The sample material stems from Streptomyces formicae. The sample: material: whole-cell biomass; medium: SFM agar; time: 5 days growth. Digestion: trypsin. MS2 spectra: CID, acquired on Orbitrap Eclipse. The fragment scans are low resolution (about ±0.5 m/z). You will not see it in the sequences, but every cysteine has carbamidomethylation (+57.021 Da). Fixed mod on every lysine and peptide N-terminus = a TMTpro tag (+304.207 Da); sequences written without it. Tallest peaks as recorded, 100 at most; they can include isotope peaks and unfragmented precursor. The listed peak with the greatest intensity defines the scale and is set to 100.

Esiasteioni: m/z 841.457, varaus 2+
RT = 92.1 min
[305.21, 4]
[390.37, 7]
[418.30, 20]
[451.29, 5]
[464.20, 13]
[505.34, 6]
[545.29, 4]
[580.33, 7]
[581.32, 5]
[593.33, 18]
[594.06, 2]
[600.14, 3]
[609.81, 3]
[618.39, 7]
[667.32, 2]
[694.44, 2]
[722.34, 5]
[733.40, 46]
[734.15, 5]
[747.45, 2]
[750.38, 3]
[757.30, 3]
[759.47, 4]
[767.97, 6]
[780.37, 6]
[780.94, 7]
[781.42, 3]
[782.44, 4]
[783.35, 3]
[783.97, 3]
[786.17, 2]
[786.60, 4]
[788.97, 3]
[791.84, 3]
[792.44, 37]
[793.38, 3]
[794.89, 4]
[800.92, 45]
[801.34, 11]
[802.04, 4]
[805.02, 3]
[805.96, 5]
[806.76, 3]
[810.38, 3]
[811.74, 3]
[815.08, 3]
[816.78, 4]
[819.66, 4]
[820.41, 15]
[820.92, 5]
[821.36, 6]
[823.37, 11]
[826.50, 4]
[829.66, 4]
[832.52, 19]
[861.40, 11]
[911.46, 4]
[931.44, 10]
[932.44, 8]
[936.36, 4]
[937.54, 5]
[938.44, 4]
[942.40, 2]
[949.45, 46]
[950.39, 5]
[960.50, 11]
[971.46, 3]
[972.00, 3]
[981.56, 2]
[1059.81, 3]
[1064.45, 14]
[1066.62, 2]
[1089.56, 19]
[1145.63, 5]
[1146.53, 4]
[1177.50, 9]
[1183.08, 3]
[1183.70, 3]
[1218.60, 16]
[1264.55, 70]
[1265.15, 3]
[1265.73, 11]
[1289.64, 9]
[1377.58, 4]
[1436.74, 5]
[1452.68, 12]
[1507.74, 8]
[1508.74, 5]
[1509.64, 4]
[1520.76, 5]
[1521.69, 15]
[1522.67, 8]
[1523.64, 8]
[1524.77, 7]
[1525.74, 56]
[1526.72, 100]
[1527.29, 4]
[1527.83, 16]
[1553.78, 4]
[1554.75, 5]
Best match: ISLDQVEEAFAR
Match confidence: very high
Other candidates: none close
PTMs: only the fixed ones
Cleavages seen: 11 of 11
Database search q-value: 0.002
Protein's organism: Streptomyces formicae
Neutral mass: 1680.899 Da
Peptide ends: one end was not made by the enzyme
Stretches of unproven order: none
Fragment annotation: 464.20: y(4) | 593.33: y(5) | 722.34: y(6) | 949.45: y(8) | 1064.45: y(9) | 1177.50: y(10) | 1264.55: y(11) | 418.30: b(1) | 505.34: b(2) | 618.39: b(3) | 733.40: b(4) | 861.40: b(5) | 960.50: b(6) | 1089.56: b(7) | 1218.60: b(8) | 1289.64: b(9) | 1436.74: b(10) | 1507.74: b(11) | 931.44: y(8)-H2O | 832.52: prec-H2O^2 | 950.39: y(8)+i | 1508.74: b(11)+i